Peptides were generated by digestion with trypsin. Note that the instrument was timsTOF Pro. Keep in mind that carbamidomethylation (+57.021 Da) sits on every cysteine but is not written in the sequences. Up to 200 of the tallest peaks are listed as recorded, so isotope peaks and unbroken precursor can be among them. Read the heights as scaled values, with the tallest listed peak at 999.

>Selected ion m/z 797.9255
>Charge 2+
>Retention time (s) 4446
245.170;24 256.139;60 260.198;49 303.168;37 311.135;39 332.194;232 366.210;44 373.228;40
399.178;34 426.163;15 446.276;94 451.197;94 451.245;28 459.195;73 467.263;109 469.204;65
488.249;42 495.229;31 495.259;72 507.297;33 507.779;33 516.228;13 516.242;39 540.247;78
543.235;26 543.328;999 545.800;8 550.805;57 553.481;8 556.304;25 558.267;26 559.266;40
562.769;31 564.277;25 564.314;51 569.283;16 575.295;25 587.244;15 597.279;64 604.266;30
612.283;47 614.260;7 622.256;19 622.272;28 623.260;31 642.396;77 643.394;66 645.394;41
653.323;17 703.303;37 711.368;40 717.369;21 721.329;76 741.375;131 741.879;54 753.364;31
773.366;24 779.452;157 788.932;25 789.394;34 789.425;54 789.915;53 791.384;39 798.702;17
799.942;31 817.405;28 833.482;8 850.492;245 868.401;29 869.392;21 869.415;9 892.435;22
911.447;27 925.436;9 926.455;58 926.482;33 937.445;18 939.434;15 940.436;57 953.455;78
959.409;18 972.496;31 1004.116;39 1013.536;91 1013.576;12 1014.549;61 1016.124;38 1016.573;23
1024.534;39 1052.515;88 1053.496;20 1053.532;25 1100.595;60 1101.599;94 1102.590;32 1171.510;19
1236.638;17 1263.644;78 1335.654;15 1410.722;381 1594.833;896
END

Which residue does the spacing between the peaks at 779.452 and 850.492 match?
Spacing 71.040 -> alanine (A), residue mass 71.037.

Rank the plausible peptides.
LAFYSYAHVPWIK
How sure: 99%
Could also be: none close

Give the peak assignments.
260.20  y2
332.19  b3
446.28  y3
459.20  int(SYAH)
467.26  a4
469.20  int(AFYS)
495.26  b4
543.33  y4
550.81  y9²⁺
564.28  b5-H2O
575.30  b10²⁺
642.40  y5
643.39  y5 isotope
741.38  y12²⁺
741.88  y12²⁺ isotope
779.45  y6
788.93  prec-H2O²⁺
789.43  prec-NH3²⁺
833.48  y7-NH3
850.49  y7
953.46  b8
1013.58  y8
1052.52  b9
1100.60  y9
1263.64  y10
1335.65  b11
1410.72  y11
1594.83  prec